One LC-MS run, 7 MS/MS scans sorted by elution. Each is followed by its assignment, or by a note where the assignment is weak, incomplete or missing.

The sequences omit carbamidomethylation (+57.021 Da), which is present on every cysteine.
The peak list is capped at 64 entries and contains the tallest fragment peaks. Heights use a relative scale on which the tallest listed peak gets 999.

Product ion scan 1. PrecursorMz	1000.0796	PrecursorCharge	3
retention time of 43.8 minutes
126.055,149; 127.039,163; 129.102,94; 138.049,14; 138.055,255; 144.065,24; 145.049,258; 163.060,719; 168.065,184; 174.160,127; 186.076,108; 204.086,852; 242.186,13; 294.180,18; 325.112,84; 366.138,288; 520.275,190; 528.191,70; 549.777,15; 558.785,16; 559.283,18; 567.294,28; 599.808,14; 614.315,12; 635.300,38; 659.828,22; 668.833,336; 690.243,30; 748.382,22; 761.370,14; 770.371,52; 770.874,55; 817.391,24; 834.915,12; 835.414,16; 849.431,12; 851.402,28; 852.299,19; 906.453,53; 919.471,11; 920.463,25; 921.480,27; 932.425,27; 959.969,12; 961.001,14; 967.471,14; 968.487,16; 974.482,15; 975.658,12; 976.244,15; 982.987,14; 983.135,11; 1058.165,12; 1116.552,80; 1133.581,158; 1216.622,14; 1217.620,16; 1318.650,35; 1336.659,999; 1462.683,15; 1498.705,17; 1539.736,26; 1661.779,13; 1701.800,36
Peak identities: 294.180 [y2 +FK], 520.275 [y4 +PE], 635.300 [y5 +D], 748.382 [y6 +I], 849.431 [y7 +T], 906.453 [y8 +G], 614.315 [b6], 129.102 [y1-H2O], 138.055 [ox HexNAc fragment], 144.065 [ox HexNAc fragment], 168.065 [ox HexNAc-2H2O], 186.076 [ox HexNAc-H2O], 204.086 [ox HexNAc], 366.138 [ox HexHexNAc], 528.191 [ox Hex2HexNAc], 567.294 [Y0++], 668.833 [Y1++], 770.371 [Y2++], 851.402 [Y3++], 932.425 [Y4++], 1133.581 [Y0], 1336.659 [Y1], 1539.736 [Y2], 1701.800 [Y3], 770.874 [Y2++ 13C]
Plausible peptides: {"LN(+1864.63)GTIDPEFK": "strong, 90%"}
Measured neutral mass: 2997.217 Da

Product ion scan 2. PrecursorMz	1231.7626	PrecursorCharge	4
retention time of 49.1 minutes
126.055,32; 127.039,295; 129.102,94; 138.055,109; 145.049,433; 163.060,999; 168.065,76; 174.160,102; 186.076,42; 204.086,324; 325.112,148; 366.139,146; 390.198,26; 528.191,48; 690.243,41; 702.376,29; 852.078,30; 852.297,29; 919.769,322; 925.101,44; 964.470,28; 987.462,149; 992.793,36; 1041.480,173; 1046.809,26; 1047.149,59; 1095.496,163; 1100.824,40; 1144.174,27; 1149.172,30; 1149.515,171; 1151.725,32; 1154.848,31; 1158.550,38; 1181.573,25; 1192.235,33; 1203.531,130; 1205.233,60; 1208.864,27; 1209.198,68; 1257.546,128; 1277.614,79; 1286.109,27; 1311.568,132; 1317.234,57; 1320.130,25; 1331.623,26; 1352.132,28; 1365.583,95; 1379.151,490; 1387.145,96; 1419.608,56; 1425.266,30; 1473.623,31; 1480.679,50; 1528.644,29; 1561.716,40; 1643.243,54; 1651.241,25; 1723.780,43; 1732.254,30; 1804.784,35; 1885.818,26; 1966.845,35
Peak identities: none made
Plausible peptides: unknown
Measured neutral mass: 4923.021 Da

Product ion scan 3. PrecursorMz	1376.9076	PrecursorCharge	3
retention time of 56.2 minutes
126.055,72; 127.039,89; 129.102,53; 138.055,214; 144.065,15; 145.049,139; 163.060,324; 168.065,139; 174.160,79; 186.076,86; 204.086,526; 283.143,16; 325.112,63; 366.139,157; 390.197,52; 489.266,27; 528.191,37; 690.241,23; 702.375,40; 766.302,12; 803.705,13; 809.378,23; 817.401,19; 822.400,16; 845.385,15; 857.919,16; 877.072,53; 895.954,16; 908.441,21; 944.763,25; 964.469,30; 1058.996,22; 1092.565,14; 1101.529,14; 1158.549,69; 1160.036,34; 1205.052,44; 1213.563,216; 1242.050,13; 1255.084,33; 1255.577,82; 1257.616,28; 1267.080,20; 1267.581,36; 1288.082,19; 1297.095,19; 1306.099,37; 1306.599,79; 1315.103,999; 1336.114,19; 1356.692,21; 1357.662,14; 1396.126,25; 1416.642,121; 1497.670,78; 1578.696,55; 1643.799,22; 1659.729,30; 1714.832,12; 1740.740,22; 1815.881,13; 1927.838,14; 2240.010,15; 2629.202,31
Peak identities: 390.197 [y4], 489.266 [y5 +V], 702.375 [y7 +NV], 817.401 [y8 +D], 964.469 [y9 +F], 1101.529 [y10 +H], 1158.549 [y11 +G], 1257.616 [y12 +V], 1356.692 [y13 +V], 1643.799 [y16 +SAE], 822.400 [y16++], 1714.832 [y17 +A], 857.919 [y17++], 1815.881 [y18 +T], 908.441 [y18++], 129.102 [y1-H2O], 766.302 [b7-NH3], 283.143 [a2], 138.055 [ox HexNAc fragment], 144.065 [ox HexNAc fragment], 168.065 [ox HexNAc-2H2O], 186.076 [ox HexNAc-H2O], 204.086 [ox HexNAc], 366.139 [ox HexHexNAc], 528.191 [ox Hex2HexNAc], 809.378 [Y0+++], 877.072 [Y1+++], 944.763 [Y2+++], 1213.563 [Y0++], 1315.103 [Y1++], 1416.642 [Y2++], 1497.670 [Y3++], 1578.696 [Y4++], 1659.729 [Y5++], 2629.202 [Y1]
Plausible peptides: {"YFGN(+1702.58)ETASAEVVGHFDNVVGADK": "strong, 90%"}
Measured neutral mass: 4127.701 Da

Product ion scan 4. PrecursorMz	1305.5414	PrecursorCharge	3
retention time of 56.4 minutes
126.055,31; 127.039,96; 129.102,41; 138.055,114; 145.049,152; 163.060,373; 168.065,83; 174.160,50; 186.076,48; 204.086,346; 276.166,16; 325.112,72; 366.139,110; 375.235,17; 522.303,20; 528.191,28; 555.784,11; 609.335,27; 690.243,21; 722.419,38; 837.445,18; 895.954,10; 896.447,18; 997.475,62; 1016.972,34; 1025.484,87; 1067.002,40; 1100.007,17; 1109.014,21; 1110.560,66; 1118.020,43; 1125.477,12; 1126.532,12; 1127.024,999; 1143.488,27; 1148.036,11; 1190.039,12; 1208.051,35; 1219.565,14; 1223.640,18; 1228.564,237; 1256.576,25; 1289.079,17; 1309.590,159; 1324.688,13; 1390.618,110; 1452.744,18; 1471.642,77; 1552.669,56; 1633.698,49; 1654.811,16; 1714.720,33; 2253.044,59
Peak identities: 276.166 [y2 +TR], 375.235 [y3 +V], 522.303 [y4 +F], 609.335 [y5 +S], 722.419 [y6 +L], 837.445 [y7 +D], 997.475 [y8 +C], 1110.560 [y9 +I], 555.784 [y9++], 1223.640 [y10 +I], 1324.688 [y11 +T], 1452.744 [y12 +Q], 1654.811 [y14 +SD], 138.055 [ox HexNAc fragment], 168.065 [ox HexNAc-2H2O], 186.076 [ox HexNAc-H2O], 204.086 [ox HexNAc], 366.139 [ox HexHexNAc], 528.191 [ox Hex2HexNAc], 1025.484 [Y0++], 1127.024 [Y1++], 1228.564 [Y2++], 1309.590 [Y3++], 1390.618 [Y4++], 1471.642 [Y5++], 2253.044 [Y1]
Plausible peptides: {"GSN(+1864.63)HSDQTIICDLSFVTR": "strong, 90%"}
Measured neutral mass: 3913.602 Da

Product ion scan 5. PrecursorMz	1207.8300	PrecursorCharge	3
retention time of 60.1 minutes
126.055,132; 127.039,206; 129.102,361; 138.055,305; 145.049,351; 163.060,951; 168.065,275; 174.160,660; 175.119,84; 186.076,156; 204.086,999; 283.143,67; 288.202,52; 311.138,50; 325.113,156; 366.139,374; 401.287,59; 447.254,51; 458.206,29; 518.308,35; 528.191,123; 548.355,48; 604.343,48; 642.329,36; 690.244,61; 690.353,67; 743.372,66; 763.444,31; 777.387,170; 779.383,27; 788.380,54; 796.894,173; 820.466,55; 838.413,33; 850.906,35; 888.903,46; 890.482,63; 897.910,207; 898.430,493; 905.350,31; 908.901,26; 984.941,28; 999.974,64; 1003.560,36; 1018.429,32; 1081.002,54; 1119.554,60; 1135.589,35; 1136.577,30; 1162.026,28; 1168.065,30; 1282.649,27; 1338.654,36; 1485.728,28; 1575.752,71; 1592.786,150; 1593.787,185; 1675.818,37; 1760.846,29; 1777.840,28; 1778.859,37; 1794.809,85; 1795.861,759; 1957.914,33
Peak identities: 175.119 [y1 +R], 288.202 [y2 +I], 401.287 [y3 +L], 548.355 [y4 +F], 763.444 [y6 +SQ], 820.466 [y7 +G], 1135.589 [y10 +SNN], 1282.649 [y11 +F], 311.138 [b2 +FY], 458.206 [b3 +F], 283.143 [a2], 138.055 [ox HexNAc fragment], 168.065 [ox HexNAc-2H2O], 186.076 [ox HexNAc-H2O], 204.086 [ox HexNAc], 366.139 [ox HexHexNAc], 528.191 [ox Hex2HexNAc], 796.894 [Y0++], 898.430 [Y1++], 999.974 [Y2++], 1081.002 [Y3++], 1162.026 [Y4++], 1592.786 [Y0], 1795.861 [Y1], 1593.787 [Y0 13C]
Plausible peptides: {"FYFSNN(+2026.69)GSQFLIR via the M+2 peak": "strong, 90%"}
Measured neutral mass: 3620.468 Da (M+2 peak)

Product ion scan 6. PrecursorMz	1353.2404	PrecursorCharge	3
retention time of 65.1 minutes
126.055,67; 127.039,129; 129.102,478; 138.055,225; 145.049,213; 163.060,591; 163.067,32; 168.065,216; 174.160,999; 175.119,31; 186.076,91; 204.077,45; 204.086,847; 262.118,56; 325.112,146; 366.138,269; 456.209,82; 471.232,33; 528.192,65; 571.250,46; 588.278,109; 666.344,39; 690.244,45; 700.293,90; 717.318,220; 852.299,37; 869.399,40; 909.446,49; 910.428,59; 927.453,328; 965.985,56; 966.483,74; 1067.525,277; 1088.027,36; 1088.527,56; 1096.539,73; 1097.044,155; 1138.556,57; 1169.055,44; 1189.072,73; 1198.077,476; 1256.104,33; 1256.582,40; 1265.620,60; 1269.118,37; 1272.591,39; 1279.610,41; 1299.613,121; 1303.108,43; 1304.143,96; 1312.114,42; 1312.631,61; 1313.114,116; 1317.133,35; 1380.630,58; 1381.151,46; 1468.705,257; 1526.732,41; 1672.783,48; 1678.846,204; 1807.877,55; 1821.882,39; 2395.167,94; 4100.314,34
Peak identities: 175.119 [y1 +R], 1265.620 [y10], 965.985 [y17++], 262.118 [b2 +FN], 588.278 [b6], 717.318 [b7 +E], 927.453 [b9 +PI], 571.250 [b6-NH3], 700.293 [b7-NH3], 909.446 [b9-H2O], 910.428 [b9-NH3], 138.055 [ox HexNAc fragment], 168.065 [ox HexNAc-2H2O], 186.076 [ox HexNAc-H2O], 204.086 [ox HexNAc], 366.138 [ox HexHexNAc], 528.192 [ox Hex2HexNAc], 1096.539 [Y0++], 1198.077 [Y1++], 1299.613 [Y2++], 2395.167 [Y1], 456.209 [int PTGAE], 966.483 [y17++ 13C], 1097.044 [Y0++ 13C]
Plausible peptides: {"FNPTGAEPIPQNFLFN(+1864.63)ETR via the M+1 peak": "strong, 90%"}
Measured neutral mass: 4056.699 Da (M+1 peak)

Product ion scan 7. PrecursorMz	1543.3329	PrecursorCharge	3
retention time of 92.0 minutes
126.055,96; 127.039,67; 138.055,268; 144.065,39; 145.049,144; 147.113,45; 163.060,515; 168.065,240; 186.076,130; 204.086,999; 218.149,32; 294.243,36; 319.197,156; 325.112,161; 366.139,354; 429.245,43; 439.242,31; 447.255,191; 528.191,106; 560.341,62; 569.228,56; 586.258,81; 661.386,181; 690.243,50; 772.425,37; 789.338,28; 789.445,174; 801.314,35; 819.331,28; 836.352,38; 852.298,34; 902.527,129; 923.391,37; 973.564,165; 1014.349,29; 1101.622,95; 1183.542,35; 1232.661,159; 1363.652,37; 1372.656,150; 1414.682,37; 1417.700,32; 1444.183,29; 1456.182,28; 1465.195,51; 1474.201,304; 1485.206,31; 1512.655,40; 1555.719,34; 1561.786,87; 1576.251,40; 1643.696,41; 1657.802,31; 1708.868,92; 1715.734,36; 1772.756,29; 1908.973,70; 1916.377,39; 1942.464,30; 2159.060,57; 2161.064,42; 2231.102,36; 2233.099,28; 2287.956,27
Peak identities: 147.113 [y1 +K], 218.149 [y2 +A], 319.197 [y3 +T], 447.255 [y4 +Q], 560.341 [y5 +L], 661.386 [y6 +T], 789.445 [y7 +Q], 902.527 [y8 +L], 973.564 [y9 +A], 1101.622 [y10 +Q], 1232.661 [y11 +M], 1561.786 [y14 +DDV], 1708.868 [y15 +F], 1908.973 [y17 +SL], 2159.060 [y19 +SY], 586.258 [b6], 836.352 [b8 +SY], 923.391 [b9 +S], 1183.542 [b11 +LF], 1512.655 [b14 +DDV], 1643.696 [b15 +M], 429.245 [y4-H2O], 772.425 [y7-NH3], 569.228 [b6-NH3], 819.331 [b8-NH3], 138.055 [ox HexNAc fragment], 144.065 [ox HexNAc fragment], 168.065 [ox HexNAc-2H2O], 186.076 [ox HexNAc-H2O], 204.086 [ox HexNAc], 366.139 [ox HexHexNAc], 528.191 [ox Hex2HexNAc], 1372.656 [Y0++], 1474.201 [Y1++]
Plausible peptides: {"NSQANASYSLFDDVMQALQTLQTAK plus an N-glycan near 1882 Da; its composition is open, taking the precursor as the M+2 isotope peak": "strong, 90%"}
Measured neutral mass: 4626.977 Da

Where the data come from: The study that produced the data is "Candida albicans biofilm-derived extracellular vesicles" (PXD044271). Sample species: Candida albicans. Proteomic identification of proteins carried by extracellular vesicles isolated from 48-h biofilms of Candida albicans, used to study the vesicles' roles in caspofungin tolerance, biofilm detachment and proteolytic activity. The deposited run covers vesicles from strain SC5314. Recorded for this sample: strain: SC5314; material: biofilm-derived extracellular vesicles; medium: RPMI 1640 with HEPES; time: 48 h biofilm growth. Digest: trypsin. Mass spectrometer used: Q Exactive HF.